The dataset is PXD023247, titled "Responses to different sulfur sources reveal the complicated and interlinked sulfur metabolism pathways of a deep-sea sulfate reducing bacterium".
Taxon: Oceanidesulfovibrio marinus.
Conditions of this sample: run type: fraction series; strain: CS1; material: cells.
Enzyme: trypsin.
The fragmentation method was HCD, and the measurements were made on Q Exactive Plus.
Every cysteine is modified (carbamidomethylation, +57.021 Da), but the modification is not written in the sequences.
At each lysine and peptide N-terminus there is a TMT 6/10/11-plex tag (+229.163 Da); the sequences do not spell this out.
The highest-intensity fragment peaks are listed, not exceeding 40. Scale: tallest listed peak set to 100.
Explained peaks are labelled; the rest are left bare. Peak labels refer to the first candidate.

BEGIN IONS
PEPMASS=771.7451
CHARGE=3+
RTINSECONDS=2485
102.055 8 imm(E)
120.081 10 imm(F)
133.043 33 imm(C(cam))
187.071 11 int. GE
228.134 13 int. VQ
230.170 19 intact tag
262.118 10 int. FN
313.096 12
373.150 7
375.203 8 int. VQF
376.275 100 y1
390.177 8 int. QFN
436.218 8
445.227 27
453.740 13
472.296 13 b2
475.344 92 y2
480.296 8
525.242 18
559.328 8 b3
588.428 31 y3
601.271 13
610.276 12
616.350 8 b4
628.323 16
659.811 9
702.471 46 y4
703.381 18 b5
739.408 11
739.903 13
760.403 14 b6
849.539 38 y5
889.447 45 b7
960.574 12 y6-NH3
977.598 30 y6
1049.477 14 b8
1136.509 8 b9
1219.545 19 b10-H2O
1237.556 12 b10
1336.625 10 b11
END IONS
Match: EISGSGECSTVQFNLVK
Confidence: 99%
Mods: only the fixed ones
Theoretical neutral mass: 2312.2088 Da
Bond coverage: 15 of 16
From protein: Uncharacterized protein (DQK91_17765, A0A6P1ZCB2)